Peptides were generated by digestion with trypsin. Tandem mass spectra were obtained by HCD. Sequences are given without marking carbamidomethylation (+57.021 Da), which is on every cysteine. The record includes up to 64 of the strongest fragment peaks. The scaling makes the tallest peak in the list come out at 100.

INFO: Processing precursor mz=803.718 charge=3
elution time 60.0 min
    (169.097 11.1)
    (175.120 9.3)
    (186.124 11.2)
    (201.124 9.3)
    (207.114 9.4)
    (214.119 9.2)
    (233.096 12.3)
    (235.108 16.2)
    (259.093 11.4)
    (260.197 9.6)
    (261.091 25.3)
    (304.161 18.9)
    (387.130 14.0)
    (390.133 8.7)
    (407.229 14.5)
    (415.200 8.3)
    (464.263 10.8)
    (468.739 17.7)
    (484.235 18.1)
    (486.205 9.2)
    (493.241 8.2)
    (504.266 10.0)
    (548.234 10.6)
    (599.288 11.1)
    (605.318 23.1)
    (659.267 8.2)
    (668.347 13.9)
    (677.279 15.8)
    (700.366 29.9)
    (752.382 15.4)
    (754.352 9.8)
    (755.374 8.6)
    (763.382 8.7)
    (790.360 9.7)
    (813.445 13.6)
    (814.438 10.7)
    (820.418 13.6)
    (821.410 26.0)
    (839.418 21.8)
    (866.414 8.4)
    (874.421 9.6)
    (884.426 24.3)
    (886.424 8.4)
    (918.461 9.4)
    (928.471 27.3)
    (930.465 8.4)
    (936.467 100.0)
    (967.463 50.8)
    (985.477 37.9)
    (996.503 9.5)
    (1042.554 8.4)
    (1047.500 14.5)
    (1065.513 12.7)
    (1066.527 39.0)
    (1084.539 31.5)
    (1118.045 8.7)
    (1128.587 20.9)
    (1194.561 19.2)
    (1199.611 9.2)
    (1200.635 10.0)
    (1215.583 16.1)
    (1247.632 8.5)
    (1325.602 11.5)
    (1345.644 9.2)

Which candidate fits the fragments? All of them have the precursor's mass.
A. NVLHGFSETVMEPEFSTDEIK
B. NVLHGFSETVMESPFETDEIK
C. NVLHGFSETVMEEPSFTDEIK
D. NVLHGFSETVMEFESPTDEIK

Answer: C, NVLHGFSETVMEEPSFTDEIK. The matched b and y ions number 16 for A, 15 for B, 19 for C and 15 for D.

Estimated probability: 99%
Matched peaks: 186.124 is a2, 201.124 is internal-TV, 207.114 is internal-FS-CO, 214.119 is b2, 233.096 is internal-ME-CO, 235.108 is internal-FS, 259.093 is internal-EE, 260.197 is y2, 261.091 is internal-ME, 390.133 is internal-MEE, 464.263 is b4, 468.739 is y8^2, 484.235 is b9-H2O^2, 493.241 is b9^2, 504.266 is y4, 548.234 is internal-PSFTD, 599.288 is b11-H2O^2, 605.318 is y5, 668.347 is b6, 677.279 is internal-PSFTDE, 752.382 is y6, 754.352 is y13-H2O^2, 755.374 is b7, 821.410 is y7-H2O, 839.418 is y7, 866.414 is b8-H2O, 884.426 is b8, 918.461 is y8-H2O, 936.467 is y8, 967.463 is b9-H2O, 985.477 is b9, 1047.500 is y9-H2O, 1065.513 is y9, 1066.527 is b10-H2O, 1084.539 is b10, 1194.561 is y10, 1215.583 is b11, 1325.602 is y11